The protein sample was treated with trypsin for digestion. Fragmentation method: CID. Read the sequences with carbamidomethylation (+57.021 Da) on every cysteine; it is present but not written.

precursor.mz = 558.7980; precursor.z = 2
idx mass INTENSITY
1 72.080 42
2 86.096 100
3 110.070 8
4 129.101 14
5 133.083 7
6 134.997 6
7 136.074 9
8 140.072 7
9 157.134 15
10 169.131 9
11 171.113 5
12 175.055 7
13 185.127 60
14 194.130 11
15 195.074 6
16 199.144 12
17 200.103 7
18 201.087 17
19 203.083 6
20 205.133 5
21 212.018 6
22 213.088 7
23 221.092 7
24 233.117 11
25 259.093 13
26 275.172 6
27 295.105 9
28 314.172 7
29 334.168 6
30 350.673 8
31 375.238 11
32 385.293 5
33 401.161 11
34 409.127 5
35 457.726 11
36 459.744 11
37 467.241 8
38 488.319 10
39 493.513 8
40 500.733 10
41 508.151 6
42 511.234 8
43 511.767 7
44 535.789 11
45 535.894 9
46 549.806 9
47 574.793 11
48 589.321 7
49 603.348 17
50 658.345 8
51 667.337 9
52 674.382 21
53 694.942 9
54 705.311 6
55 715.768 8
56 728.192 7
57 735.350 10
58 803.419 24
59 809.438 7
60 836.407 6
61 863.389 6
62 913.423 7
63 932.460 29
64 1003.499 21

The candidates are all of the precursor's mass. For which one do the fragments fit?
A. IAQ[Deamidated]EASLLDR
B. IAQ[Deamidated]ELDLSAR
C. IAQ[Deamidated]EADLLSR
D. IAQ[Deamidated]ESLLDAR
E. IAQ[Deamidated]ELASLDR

The answer is C. b and y ions matched in the spectrum: 7 for A, 6 for B, 9 for C, 6 for D and 6 for E.

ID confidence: firm
Fragment matches: L/I immonium (86.096), b2+ (185.127), y8+ (932.460), y7+ (803.419), y6+ (674.382), y9+ (1003.499), internal-AQ[Deamidated] (201.087), y5+ (603.348), a2+ (157.134), internal-Q[Deamidated]E (259.093), y8-H2O++ (457.726), y3+ (375.238), y4+ (488.319), b3+ (314.172)